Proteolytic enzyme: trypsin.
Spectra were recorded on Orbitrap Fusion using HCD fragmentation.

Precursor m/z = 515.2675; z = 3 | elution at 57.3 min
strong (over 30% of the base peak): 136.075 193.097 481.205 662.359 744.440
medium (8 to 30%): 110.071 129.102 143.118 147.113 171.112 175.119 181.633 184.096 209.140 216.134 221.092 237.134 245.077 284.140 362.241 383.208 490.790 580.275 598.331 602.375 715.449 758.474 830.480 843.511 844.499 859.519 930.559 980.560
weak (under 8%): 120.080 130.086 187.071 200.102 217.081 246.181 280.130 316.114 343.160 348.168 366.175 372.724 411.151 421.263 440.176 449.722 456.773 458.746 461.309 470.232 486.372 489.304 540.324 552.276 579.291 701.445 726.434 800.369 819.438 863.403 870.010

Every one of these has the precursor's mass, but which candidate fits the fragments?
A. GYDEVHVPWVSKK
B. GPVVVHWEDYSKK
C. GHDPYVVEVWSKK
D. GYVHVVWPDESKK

A
The b and y ions that match come to 11 for A, 2 for B, 2 for C and 4 for D.

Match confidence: 0.99
Labelled peaks: a2 193.097 | Imm-Y 136.075 | y6 744.440 | y11^2 662.359 | DEVH internal 481.205 | y1-H2O 129.102 | y7 843.511 | Imm-H 110.071 | DE internal 245.077 | VH internal 237.134 | b2 221.092 | y3 362.241 | SK internal 216.134 | y1 147.113 | y8^2 490.790 | PW internal 284.140 | y8 980.560 | VPW internal 383.208 | VH-CO internal 209.140 | y4 461.309 | y9^2 540.324 | EVH internal 366.175 | y1-NH3 130.086 | y6^2 372.724 | DE-CO internal 217.081 | y6-H2O 726.434 | EVH-H2O internal 348.168